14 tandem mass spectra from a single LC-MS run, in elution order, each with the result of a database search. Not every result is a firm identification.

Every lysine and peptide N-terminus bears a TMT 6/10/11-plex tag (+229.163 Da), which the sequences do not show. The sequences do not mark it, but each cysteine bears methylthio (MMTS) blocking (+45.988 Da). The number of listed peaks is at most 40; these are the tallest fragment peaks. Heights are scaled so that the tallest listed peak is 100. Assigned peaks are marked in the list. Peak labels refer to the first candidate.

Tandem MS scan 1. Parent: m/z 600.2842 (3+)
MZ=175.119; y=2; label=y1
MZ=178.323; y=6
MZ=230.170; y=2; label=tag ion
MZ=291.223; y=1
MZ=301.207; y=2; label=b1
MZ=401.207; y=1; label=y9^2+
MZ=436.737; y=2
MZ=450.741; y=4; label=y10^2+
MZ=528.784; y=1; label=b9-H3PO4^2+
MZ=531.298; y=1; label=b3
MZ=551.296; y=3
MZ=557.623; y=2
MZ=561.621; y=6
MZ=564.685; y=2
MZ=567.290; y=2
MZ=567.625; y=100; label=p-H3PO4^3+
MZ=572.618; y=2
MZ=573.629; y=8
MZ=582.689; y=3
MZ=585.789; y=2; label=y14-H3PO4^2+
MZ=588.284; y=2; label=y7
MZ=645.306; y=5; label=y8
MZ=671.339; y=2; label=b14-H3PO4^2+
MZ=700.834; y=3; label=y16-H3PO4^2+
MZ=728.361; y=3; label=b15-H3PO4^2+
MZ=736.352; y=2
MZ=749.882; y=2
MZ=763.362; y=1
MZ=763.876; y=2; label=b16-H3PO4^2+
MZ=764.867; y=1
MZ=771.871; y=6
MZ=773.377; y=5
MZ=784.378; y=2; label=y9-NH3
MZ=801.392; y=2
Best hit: ATEGS(+79.97)GSVRGGGGGNAR (confidence 0.65) or ATEGSGS(+79.97)VRGGGGGNAR (confidence 0.30)
These differ only in where the modification sits.

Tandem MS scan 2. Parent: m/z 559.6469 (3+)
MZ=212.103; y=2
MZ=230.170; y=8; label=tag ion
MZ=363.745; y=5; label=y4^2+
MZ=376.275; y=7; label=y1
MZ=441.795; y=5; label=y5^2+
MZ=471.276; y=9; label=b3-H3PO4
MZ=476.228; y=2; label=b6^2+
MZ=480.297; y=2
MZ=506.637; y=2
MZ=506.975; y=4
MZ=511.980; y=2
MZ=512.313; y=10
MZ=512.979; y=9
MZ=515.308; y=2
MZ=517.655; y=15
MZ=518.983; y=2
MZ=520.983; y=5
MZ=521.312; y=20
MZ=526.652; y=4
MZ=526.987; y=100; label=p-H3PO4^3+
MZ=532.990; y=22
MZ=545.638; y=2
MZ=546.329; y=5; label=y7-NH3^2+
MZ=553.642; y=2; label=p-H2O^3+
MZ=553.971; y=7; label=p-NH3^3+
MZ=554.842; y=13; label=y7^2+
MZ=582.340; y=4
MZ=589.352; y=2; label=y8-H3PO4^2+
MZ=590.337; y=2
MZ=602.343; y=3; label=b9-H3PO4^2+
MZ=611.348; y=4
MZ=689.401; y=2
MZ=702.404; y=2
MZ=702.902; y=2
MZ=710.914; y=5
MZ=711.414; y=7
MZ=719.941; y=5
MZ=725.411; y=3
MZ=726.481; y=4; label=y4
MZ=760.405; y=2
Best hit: ATS(+79.97)PERPPRK (confidence 0.98)
Monoisotopic mass: 1675.9177 Da
Precursor mass error: +0.7 ppm
Residues the ladder does not order: A1-S3, P4-E5, P7-R9

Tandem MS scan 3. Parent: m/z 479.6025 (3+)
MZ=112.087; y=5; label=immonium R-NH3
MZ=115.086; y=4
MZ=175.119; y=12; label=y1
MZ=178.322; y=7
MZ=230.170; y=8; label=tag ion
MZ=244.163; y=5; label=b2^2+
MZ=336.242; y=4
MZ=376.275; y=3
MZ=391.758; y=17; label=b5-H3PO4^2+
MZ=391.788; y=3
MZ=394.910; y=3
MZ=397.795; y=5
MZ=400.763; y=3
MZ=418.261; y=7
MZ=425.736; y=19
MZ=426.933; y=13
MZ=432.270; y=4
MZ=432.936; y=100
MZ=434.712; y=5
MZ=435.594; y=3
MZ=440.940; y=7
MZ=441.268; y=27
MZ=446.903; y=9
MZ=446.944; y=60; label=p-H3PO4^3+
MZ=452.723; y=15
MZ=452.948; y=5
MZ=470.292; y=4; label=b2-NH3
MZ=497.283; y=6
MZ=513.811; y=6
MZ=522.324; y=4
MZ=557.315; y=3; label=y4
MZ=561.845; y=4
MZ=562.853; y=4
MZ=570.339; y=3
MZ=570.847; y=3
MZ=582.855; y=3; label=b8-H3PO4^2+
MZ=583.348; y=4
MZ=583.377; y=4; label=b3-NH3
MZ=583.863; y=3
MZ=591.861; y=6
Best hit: TRIVT(+79.97)PERR (confidence 0.90)
Monoisotopic mass: 1435.7864 Da
Precursor mass error: -0.5 ppm
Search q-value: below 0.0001
Residues the ladder does not order: T1-R2, I3-T5, P6-R8

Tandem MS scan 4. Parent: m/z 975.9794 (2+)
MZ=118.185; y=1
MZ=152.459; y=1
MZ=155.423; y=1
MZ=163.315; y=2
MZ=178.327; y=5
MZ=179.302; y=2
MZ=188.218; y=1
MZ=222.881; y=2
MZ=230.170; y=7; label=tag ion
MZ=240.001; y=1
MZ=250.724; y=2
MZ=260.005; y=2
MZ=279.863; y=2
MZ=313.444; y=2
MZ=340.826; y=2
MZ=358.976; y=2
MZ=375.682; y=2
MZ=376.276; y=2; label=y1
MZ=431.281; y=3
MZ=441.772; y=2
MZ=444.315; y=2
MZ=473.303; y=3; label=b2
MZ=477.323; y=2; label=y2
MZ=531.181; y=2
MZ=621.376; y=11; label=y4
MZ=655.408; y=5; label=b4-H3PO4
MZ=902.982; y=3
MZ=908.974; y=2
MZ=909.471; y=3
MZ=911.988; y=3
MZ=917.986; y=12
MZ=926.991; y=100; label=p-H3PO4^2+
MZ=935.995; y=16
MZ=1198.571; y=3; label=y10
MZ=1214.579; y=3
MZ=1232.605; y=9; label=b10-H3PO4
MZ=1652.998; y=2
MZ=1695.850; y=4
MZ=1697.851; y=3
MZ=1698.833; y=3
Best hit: SRLS(+79.97)SSSSNDSGTK (confidence 0.80)

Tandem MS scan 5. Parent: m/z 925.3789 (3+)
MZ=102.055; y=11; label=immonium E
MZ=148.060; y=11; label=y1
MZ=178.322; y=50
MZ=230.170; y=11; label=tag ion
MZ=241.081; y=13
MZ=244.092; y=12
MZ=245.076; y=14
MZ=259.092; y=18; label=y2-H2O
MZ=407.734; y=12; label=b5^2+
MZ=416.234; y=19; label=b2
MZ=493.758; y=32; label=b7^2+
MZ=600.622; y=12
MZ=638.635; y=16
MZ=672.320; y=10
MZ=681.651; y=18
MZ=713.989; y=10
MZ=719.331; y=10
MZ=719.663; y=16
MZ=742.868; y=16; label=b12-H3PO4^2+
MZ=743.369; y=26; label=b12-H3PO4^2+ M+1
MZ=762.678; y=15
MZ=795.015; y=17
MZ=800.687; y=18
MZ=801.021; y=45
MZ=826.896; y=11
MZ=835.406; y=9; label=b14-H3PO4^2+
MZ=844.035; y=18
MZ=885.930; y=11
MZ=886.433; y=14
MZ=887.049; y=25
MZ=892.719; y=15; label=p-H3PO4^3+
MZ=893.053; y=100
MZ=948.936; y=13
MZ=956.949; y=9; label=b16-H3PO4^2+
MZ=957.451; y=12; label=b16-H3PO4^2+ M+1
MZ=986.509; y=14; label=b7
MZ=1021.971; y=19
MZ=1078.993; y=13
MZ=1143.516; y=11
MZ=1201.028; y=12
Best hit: ADRLEGDRSEGS(+79.97)GQENENEDEE (confidence 0.60) or ADRLEGDRS(+79.97)EGSGQENENEDEE (confidence 0.30)
These differ only in where the modification sits.

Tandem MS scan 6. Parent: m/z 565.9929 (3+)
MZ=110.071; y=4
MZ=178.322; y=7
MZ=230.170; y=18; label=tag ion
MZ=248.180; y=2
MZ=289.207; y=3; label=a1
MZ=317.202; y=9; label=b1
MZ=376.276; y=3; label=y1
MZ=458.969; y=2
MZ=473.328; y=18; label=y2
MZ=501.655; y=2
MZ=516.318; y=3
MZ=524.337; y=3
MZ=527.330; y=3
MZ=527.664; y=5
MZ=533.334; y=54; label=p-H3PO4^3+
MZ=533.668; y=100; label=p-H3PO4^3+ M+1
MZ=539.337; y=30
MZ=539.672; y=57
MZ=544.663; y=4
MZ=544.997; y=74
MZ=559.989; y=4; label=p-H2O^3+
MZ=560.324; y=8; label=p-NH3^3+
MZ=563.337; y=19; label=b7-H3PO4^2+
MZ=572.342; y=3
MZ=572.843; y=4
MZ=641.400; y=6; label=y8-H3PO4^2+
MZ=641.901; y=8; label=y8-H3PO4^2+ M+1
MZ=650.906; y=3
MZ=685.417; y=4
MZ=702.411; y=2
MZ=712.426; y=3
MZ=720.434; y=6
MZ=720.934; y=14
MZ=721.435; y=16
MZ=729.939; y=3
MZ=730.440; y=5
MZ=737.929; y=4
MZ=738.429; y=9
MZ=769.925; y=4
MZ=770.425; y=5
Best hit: SPVGEKS(+79.97)PK (confidence 0.90)
Monoisotopic mass: 1694.9577 Da
Precursor mass error: -0.5 ppm
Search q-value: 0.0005
Residues the ladder does not order: P2-S7

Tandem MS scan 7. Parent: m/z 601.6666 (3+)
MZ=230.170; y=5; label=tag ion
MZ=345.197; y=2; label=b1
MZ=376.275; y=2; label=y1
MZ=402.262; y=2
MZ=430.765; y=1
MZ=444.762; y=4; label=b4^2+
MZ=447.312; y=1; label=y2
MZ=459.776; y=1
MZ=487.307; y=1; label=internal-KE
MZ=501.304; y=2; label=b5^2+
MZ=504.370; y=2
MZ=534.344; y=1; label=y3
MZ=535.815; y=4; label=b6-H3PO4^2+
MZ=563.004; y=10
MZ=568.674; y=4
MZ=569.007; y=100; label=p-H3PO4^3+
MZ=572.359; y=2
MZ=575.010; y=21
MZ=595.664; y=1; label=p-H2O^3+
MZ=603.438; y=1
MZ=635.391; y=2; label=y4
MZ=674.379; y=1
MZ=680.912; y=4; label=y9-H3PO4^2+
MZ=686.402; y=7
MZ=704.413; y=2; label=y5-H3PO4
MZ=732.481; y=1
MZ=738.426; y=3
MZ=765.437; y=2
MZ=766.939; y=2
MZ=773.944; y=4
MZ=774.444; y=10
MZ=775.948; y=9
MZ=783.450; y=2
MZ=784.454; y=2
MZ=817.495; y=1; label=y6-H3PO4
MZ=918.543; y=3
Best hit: DGKEIS(+79.97)TSAK (confidence 0.99)
Monoisotopic mass: 1801.9795 Da
Precursor mass error: -0.9 ppm
Residues the ladder does not order: G2-E4

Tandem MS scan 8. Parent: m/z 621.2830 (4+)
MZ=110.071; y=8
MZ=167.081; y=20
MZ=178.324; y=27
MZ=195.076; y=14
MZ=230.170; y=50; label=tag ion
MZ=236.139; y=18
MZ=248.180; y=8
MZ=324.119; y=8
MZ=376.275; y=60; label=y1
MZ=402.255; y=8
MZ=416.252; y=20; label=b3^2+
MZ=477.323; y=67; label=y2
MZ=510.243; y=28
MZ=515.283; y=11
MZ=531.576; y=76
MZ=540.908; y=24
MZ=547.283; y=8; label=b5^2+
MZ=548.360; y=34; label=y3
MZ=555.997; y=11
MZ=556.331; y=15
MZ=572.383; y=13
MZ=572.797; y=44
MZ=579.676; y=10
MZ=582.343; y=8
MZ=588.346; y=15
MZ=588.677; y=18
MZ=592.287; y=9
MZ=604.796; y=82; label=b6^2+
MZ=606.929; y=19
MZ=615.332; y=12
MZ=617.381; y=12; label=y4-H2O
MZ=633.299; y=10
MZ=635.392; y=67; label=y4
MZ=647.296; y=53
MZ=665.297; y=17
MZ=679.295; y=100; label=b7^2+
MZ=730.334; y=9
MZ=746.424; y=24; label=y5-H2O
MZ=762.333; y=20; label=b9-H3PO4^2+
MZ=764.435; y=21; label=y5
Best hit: KEDM(+15.99)DDCPS(+79.97)PESATK (confidence 0.99)
Monoisotopic mass: 2481.1083 Da
Precursor mass error: -2.2 ppm
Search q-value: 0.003
Residues the ladder does not order: K1-D3, M4-D5, P8-P10

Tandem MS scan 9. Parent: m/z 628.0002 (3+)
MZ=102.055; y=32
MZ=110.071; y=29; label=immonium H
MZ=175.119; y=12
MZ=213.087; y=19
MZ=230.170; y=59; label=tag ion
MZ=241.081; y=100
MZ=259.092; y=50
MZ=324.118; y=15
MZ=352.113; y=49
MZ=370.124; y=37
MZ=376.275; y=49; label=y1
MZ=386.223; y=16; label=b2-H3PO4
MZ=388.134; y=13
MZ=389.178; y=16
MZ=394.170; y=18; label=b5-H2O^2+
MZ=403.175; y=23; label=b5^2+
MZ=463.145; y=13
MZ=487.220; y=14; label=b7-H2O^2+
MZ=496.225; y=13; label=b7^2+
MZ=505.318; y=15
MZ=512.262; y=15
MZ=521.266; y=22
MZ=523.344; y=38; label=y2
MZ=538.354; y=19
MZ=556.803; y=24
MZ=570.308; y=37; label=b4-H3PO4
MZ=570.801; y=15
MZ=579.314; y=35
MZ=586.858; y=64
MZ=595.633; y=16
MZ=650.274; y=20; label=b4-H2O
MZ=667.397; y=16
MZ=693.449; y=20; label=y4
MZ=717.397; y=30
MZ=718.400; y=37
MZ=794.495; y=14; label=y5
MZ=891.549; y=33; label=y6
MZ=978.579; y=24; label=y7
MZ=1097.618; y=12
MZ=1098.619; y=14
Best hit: SS(+79.97)PSHVSPTGLFK (confidence 0.75) or S(+79.97)SPSHVSPTGLFK (confidence 0.20)
These differ only in where the modification sits.

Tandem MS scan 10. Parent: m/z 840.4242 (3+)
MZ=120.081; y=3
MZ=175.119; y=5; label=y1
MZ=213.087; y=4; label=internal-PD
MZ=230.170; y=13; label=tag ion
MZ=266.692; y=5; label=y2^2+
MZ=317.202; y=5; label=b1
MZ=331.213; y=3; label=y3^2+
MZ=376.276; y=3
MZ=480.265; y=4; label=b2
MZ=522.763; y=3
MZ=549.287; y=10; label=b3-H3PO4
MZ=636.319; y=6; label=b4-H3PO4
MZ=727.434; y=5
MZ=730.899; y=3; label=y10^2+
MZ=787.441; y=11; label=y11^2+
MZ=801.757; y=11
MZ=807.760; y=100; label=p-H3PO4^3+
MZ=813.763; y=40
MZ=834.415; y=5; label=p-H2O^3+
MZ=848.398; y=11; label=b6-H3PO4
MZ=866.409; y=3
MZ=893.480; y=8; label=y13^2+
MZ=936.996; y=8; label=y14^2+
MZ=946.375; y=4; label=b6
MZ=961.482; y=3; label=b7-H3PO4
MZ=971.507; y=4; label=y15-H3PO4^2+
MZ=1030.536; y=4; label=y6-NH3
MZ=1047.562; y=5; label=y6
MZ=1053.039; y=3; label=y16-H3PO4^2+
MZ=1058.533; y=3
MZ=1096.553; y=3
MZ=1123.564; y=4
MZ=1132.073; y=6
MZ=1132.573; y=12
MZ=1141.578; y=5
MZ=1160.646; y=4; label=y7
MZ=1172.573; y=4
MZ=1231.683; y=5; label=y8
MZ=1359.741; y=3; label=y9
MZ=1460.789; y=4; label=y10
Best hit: SYS(+79.97)SPDITQALQEEEKR (confidence 0.75) or SYSS(+79.97)PDITQALQEEEKR (confidence 0.10)
These differ only in where the modification sits.

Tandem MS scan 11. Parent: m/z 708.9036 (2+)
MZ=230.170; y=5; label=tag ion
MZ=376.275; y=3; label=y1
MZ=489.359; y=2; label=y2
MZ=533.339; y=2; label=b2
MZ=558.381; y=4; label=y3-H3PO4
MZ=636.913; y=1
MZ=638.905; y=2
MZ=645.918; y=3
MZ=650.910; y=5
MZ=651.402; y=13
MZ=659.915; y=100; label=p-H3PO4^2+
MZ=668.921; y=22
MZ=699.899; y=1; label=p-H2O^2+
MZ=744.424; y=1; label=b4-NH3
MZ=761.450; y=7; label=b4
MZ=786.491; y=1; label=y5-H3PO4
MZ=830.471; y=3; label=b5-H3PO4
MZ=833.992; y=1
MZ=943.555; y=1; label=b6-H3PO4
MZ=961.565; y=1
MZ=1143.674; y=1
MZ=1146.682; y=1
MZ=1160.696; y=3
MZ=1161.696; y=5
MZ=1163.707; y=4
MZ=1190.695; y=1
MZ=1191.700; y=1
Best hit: FRLDS(+79.97)LK (confidence 0.99)
Monoisotopic mass: 1415.7943 Da
Precursor mass error: -1.2 ppm
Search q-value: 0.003
Residues the ladder does not order: F1-R2, L3-D4

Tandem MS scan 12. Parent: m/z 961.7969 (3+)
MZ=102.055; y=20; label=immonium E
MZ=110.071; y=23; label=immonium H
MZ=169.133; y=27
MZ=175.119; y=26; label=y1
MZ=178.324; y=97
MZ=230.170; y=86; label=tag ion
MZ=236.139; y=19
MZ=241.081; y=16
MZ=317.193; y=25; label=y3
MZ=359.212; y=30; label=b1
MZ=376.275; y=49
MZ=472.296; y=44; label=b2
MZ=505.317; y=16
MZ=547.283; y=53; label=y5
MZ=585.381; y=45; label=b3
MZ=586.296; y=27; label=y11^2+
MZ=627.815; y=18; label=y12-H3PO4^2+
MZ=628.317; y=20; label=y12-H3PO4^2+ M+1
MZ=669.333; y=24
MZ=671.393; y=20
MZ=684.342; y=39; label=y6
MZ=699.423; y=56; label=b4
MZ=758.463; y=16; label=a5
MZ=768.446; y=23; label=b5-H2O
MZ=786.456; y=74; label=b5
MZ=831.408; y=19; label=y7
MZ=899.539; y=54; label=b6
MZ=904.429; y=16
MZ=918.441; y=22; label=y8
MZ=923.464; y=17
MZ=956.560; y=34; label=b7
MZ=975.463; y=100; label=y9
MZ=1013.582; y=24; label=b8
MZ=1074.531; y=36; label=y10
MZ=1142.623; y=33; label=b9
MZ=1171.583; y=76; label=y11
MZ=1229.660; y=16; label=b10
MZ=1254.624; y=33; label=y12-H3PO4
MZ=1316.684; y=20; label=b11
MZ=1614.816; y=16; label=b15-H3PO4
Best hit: ELLNSLGGESSGGTT(+79.97)PVGSFHTEAAR (confidence 0.98)
Monoisotopic mass: 2882.3650 Da
Precursor mass error: +1.3 ppm
Residues the ladder does not order: G12-T15, T22-E23

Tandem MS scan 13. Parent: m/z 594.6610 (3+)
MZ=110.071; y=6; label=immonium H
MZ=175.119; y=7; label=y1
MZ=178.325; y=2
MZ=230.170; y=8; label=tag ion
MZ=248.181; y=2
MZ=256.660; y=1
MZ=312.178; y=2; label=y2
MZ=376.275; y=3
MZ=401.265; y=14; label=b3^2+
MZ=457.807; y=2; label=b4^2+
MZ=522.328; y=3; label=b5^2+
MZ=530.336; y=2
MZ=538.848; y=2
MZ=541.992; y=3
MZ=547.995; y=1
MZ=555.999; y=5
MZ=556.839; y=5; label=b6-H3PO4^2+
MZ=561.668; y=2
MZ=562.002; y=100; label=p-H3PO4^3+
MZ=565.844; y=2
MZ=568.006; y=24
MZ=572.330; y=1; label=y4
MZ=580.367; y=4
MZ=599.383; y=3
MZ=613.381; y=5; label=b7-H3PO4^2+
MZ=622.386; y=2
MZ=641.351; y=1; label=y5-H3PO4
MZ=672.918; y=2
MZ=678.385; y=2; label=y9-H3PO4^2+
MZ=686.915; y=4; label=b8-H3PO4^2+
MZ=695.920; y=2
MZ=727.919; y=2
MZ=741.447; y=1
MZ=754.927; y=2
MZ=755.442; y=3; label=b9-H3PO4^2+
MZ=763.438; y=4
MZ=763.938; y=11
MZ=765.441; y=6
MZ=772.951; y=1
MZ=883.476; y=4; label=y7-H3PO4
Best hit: VKDLES(+79.97)LFHR (confidence 0.99)
Monoisotopic mass: 1780.9643 Da
Precursor mass error: -1.7 ppm
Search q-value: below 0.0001
Residues the ladder does not order: V1-D3, L7-F8

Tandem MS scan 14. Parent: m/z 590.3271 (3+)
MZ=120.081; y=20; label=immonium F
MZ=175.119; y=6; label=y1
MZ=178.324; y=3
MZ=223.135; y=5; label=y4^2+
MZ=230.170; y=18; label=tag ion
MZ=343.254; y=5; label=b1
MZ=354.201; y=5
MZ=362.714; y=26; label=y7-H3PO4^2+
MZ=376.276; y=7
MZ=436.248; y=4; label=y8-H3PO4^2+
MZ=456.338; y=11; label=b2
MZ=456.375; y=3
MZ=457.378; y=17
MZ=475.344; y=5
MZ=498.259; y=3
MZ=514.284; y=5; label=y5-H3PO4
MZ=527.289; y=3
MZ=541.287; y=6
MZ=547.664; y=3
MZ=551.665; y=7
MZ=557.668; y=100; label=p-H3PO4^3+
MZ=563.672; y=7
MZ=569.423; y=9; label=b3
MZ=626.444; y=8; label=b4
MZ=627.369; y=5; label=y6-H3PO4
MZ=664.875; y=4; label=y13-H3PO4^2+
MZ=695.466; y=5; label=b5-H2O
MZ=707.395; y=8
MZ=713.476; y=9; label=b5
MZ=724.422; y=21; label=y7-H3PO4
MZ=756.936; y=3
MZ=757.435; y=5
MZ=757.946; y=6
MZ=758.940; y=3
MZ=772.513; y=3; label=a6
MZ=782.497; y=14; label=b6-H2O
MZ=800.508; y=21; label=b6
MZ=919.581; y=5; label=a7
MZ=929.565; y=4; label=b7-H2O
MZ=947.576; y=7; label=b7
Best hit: ILIGSSFPLS(+79.97)GGRR (confidence 0.99)
Monoisotopic mass: 1767.9600 Da
Precursor mass error: -0.3 ppm
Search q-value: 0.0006
Residues the ladder does not order: P8-S10, G11-R13

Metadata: The sample was sourced from Mus musculus. Sample details: strain: C57BL/6J; material: quadriceps muscle; extract: TiO2 phosphopeptide enrichment (acetyl-lysine flow-through); sex: female; mixed groups: young, aged, aged + Corylin, pooled reference. The enzyme used for digestion was trypsin. Acquired on Orbitrap Fusion Lumos.